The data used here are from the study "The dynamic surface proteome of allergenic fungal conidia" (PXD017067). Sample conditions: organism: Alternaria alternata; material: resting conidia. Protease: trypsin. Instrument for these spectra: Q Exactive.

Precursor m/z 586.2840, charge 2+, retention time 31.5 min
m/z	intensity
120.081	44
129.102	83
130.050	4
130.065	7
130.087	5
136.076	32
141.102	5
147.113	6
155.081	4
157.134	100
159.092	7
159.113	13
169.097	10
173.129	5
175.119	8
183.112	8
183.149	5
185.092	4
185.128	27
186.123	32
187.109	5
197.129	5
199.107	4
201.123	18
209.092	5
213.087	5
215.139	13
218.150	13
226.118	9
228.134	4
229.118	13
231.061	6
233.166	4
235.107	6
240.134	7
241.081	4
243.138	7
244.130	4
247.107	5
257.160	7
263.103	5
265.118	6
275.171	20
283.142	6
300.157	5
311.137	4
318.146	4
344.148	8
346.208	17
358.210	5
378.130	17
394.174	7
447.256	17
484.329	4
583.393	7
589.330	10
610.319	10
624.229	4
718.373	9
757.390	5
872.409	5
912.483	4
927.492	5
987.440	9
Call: ALDDFYTAGKA
Match confidence: confident
Chemical formula: C53H78N12O18; Share of listed intensity explained: 59%; Cleavages seen: 8 of 10; Observed mass: 1170.553 Da; Termini: one end was not made by the enzyme; Order taken from the database: A1-L2, K10-A11
Fragment annotation: a_2 157.134, imm. F 120.081, imm. Y 136.076, int(GK) 186.123, b_2 185.128, y_3 275.171, y_2-NH3 201.123, y_4 346.208, int(DDF) 378.130, y_5 447.256, int(LD) 229.118, y_2 218.150, y_6 610.319, y_9 987.440, int(LDD) 344.148, y_3-H2O 257.160, int(FY-CO) 283.142, int(DF-CO) 235.107, int(YT) 265.118, int(DD) 231.061, int(DF) 263.103, b_3 300.157, y_7 757.390, int(YT-H2O) 247.107, int(TAGK) 358.210, y_8 872.409, int(FY) 311.137